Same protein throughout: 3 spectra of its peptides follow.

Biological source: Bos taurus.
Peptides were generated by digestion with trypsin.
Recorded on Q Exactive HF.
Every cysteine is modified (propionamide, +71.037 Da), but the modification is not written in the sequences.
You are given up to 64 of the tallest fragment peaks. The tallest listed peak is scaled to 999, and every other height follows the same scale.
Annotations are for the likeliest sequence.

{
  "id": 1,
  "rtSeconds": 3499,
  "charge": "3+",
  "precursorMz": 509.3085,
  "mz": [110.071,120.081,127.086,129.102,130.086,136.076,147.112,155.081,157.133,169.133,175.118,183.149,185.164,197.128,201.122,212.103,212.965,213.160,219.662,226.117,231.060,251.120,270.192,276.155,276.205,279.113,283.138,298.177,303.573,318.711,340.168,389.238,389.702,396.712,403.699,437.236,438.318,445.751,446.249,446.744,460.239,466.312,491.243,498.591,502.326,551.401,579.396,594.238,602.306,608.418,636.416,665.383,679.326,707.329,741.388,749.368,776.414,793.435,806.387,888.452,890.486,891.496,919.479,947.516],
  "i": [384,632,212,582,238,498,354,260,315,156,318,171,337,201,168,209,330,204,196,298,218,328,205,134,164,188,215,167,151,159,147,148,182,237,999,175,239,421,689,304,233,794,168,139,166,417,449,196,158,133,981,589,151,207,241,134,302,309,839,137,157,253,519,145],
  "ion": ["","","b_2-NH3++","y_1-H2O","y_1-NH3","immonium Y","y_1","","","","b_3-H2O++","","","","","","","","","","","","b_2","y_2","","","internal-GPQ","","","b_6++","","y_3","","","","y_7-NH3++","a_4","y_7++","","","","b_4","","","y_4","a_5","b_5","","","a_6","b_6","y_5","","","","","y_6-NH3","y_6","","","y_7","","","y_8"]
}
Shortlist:
#1 LRPVIGPQYLLEK (99%)

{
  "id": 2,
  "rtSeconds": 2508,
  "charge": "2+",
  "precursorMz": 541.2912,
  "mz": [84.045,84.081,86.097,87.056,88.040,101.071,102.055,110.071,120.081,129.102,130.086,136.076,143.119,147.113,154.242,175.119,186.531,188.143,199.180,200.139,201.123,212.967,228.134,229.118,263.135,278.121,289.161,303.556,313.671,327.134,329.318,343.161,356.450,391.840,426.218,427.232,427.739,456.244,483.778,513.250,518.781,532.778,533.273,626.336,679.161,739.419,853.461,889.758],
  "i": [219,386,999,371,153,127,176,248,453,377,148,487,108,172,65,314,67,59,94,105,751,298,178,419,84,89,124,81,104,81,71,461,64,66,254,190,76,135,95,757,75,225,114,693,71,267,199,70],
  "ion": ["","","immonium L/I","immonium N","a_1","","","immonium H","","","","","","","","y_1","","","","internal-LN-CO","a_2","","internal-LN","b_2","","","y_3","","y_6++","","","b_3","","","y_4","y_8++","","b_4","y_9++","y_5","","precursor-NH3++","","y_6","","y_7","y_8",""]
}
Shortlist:
#1 DLNLLSHGGR (99%)

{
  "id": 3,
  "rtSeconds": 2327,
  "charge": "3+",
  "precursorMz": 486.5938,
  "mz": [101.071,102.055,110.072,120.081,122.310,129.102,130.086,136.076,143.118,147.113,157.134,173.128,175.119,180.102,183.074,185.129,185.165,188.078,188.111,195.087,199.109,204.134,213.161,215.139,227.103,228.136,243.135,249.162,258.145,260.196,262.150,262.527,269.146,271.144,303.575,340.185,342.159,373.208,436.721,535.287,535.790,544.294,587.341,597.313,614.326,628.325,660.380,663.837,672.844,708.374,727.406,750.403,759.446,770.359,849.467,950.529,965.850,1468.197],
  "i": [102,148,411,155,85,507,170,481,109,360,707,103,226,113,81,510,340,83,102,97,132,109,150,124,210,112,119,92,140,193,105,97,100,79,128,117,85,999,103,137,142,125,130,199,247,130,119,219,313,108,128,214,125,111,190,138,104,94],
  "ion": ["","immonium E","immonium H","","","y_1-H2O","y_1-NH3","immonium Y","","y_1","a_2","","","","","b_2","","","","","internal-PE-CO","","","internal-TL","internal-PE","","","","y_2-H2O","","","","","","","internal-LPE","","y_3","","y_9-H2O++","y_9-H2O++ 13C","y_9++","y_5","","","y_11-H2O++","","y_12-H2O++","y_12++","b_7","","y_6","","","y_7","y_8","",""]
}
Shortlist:
#1 LAADHTVYTLPEK (99%)

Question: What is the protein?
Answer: Zeta-crystallin (CRYZ, O97764).

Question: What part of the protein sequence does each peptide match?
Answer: LAADHTVYTLPEK (108-120), DLNLLSHGGR (233-242), LRPVIGPQYLLEK (295-307).

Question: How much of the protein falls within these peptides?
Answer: Coverage: 36 of 330 residues, 11%.